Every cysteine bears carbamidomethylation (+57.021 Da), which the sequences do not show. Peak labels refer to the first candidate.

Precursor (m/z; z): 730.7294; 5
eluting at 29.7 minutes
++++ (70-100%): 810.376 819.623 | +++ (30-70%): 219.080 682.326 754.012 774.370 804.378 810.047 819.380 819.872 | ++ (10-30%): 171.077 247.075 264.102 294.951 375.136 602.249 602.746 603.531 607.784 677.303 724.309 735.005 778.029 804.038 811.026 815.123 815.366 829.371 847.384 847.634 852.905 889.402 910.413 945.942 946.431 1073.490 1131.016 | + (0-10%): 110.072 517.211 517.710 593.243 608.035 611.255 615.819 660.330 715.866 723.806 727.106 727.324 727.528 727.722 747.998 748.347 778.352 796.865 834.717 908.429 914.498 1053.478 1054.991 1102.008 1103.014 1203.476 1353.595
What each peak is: imm H 110.072; a2 219.080; b2 247.075; b3 375.136; b9^2 517.211; b9^2 isotope 517.710; b11-H2O^2 602.249; b11-NH3^2 602.746; b11^2 611.255; y6 660.330; y13^2 677.303; b14^2 723.806; b14^2 isotope 724.309; y21^3 735.005; y22^3 754.012; y8 774.370; y24^3 810.047; y24^3 isotope 810.376; y16^2 852.905; y9 889.402; y17^2 910.413; y18^2 945.942; y20^2 1053.478; y21^2 1102.008; b11-H2O 1203.476; y13 1353.595
Best hit: DMQPGHHETSTPAGPSQADLHTPHTEDGGPSATER isolated at M+1 (0.90)
Modifications: none
Calculated monoisotopic mass: 3647.5931 Da
Intensity explained: 45%
Source protein: Syndecan-1 (SDC1, P18827)
Organism: Homo sapiens
Measured neutral mass: 3648.611 Da (M+1 peak)
Stretches of unproven order: D1-M2, P4-T9, S10-T11, P12-A13, S16-Q17, L20-T22, P23-E26, P30-R35

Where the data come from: This one is from Homo sapiens. The digesting enzyme was trypsin. Fragmentation = HCD.